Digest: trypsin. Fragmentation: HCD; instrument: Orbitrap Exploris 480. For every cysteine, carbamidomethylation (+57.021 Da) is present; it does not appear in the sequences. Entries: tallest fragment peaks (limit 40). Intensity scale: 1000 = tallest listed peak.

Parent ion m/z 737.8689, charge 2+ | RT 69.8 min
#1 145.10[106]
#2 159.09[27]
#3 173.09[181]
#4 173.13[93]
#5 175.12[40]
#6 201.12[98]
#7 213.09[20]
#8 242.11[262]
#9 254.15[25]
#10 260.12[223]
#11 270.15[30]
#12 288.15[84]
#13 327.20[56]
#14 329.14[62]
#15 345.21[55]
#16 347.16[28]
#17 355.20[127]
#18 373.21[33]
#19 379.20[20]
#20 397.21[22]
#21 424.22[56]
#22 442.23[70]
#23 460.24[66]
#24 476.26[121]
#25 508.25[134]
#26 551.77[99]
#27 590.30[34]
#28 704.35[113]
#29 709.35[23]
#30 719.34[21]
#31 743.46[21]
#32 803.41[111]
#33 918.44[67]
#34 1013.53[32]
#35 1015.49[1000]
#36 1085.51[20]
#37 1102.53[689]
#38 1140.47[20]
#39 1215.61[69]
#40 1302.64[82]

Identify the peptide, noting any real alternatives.
TASISPDVNNPGFR, very strong

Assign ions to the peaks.
175.12 y1
379.20 y3
476.26 y4
590.30 y5
704.35 y6
803.41 y7
918.44 y8
1015.49 y9
508.25 y9(2+)
1102.53 y10
551.77 y10(2+)
1215.61 y11
1302.64 y12
173.09 b2
260.12 b3
373.21 b4
460.24 b5
1085.51 y10-17
242.11 b3-18
355.20 b4-18
442.23 b5-18
145.10 a2
345.21 a4
173.13 int SI-28
201.12 int SI
213.09 int PD
270.15 int SIS-18
288.15 int SIS
329.14 int DVN